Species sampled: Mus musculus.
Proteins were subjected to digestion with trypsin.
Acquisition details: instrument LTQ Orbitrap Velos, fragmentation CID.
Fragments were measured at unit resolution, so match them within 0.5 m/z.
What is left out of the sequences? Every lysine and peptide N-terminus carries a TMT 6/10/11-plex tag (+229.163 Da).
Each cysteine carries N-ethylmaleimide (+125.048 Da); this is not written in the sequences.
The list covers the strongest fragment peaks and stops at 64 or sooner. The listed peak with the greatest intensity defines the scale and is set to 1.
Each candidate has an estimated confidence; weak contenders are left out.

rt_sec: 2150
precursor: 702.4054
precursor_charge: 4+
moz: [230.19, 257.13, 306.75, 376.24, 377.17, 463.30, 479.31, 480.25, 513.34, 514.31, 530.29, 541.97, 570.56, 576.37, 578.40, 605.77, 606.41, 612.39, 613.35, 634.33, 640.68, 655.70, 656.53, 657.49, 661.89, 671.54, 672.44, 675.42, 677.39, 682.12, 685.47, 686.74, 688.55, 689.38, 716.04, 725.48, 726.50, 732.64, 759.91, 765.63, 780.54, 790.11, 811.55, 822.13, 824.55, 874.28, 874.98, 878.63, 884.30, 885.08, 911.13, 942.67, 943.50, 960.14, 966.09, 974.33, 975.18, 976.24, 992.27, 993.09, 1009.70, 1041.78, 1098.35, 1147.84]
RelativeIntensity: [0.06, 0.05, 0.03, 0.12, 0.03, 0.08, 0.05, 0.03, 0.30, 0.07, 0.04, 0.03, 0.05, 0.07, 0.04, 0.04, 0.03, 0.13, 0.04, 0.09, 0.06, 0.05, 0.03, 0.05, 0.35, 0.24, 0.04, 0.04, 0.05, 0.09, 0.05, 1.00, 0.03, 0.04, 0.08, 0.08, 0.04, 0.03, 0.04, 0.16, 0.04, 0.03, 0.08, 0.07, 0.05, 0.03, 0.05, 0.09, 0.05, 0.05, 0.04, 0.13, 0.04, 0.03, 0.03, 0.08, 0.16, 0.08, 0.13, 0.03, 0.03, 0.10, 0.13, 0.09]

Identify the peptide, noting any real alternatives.
- GAGDAM(+15.99)ENGKPGPVQVVLVHK (0.98)

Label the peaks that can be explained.
376.24 y1
377.17 y1 13C
513.34 y2
514.31 y2 13C
530.29 b4
612.39 y3
613.35 y3 13C
725.48 y4
726.50 y4 13C
780.54 b12²⁺
824.55 y5
878.63 b14²⁺
942.67 b15²⁺
992.27 b16²⁺
1041.78 b17²⁺
1098.35 b18²⁺
1147.84 b19²⁺

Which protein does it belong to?
Atlastin-3 (Atl3, Q91YH5), residues 14 to 34.

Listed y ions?
y1, y2, y3, y4 and y5.